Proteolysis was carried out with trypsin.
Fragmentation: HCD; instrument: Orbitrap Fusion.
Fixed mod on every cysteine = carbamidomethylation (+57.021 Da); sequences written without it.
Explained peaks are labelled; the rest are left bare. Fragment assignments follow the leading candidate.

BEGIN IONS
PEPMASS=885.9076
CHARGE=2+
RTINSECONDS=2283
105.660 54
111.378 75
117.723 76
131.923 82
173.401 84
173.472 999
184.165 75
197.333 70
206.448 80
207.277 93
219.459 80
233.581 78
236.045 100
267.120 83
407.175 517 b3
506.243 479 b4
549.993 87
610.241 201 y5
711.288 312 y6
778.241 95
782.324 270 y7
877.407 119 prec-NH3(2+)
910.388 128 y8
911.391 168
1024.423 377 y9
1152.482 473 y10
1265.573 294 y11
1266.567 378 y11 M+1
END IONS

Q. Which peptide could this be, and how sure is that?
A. MFQVIQNQATGCSMR (prob. 99%)